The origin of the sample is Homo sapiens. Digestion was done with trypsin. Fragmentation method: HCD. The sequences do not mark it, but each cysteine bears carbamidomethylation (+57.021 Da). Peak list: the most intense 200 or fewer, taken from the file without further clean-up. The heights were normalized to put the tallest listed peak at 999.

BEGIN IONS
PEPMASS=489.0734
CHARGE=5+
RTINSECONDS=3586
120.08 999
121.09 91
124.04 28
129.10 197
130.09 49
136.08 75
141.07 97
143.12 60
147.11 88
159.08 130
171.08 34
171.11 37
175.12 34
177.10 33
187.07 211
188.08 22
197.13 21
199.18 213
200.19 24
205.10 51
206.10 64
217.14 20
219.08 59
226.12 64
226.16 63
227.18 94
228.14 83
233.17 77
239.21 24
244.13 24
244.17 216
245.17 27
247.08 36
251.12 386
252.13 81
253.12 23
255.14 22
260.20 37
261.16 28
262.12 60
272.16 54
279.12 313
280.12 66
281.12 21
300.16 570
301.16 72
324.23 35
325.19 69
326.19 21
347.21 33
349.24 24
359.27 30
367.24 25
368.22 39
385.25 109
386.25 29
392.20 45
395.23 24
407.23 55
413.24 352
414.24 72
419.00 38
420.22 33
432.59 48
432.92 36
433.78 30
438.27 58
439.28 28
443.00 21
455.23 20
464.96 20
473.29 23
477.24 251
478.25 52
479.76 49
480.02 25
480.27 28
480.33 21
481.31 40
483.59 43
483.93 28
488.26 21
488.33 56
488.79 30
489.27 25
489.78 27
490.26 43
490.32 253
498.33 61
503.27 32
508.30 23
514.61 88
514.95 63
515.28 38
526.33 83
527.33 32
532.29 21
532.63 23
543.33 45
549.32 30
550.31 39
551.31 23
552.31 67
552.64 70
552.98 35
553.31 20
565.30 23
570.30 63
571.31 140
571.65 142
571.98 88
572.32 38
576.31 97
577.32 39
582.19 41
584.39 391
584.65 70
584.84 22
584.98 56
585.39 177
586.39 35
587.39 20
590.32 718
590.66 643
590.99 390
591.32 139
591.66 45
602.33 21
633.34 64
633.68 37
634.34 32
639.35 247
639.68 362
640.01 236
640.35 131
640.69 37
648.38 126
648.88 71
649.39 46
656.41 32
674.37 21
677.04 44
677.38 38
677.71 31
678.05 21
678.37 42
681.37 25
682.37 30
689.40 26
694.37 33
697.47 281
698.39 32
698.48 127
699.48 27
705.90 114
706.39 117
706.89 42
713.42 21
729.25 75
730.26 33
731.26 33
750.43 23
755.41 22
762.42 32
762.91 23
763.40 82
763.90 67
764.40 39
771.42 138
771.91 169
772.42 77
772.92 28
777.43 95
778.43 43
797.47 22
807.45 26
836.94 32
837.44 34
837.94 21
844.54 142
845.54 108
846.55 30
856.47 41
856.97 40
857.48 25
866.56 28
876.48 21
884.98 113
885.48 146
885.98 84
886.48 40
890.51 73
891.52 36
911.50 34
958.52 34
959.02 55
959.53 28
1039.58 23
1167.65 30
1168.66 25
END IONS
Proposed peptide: GELIIFGGLMDKKQNVKYYPK
Est. probability: 0.99
Runners-up: none
PTMs: none; Error: +4.8 ppm; Explained intensity: 62%; Source protein: F-box only protein 42 (FBXO42, Q6P3S6); Organism: Homo sapiens; Neutral mass: 2440.331 Da
Annotated peaks: 120.08 imm(F); 121.09 imm(F) isotope; 129.10 y1-H2O+; 130.09 y1-NH3+; 136.08 imm(Y); 143.12 internal GL-CO; 147.11 y1+; 159.08 a2+; 171.11 internal GL; 177.10 internal FG-CO; 187.07 b2+; 188.08 b2+ isotope; 199.18 internal LI-CO; 200.19 internal LI-CO isotope; 205.10 internal FG; 219.08 internal MD-CO; 226.16 y2-H2O+; 227.18 internal LI; 228.14 internal GGL; 233.17 internal IF-CO; 244.13 internal DK; 244.17 y2+; 245.17 y2+ isotope; 247.08 internal MD; 261.16 internal IF; 262.12 internal FGG; 272.16 a3+; 300.16 b3+; 301.16 b3+ isotope; 385.25 a4+; 386.25 a4+ isotope; 395.23 b4-H2O+; 407.23 y3+; 413.24 b4+; 414.24 b4+ isotope; 432.59 y10+++; 432.92 y10+++ isotope; 455.23 internal KYY; 498.33 a5+; 503.27 internal MDKK; 514.61 y12+++; 514.95 y12+++ isotope; 515.28 y12+++ 2nd isotope; 526.33 b5+; 527.33 b5+ isotope; 552.31 y13+++; 552.64 y13+++ isotope; 552.98 y13+++ 2nd isotope; 553.31 y13+++ 3rd isotope; 570.30 y4+; 571.31 y14+++; 571.65 y14+++ isotope; 571.98 y14+++ 2nd isotope; 572.32 y14+++ 3rd isotope; 590.32 y15+++; 590.66 y15+++ isotope; 590.99 y15+++ 2nd isotope; 591.32 y15+++ 3rd isotope; 639.35 y16+++; 639.68 y16+++ isotope; 640.01 y16+++ 2nd isotope; 640.35 y16+++ 3rd isotope; 648.38 y10++; 648.88 y10++ isotope; 677.04 y17+++; 677.38 y17+++ isotope; 677.71 y17+++ 2nd isotope; 678.05 y17+++ 3rd isotope; 681.37 y5-NH3+; 698.39 y5+; 705.90 y11++; 706.39 y11++ isotope; 706.89 y11++ 2nd isotope; 771.42 y12++; 771.91 y12++ isotope; 772.42 y12++ 2nd isotope; 772.92 y12++ 3rd isotope; 797.47 y6+; 856.47 y14++; 856.97 y14++ isotope; 857.48 y14++ 2nd isotope; 884.98 y15++; 885.48 y15++ isotope; 885.98 y15++ 2nd isotope; 886.48 y15++ 3rd isotope; 911.50 y7+; 958.52 y16++; 959.02 y16++ isotope; 1167.65 y9+; 1168.66 y9+ isotope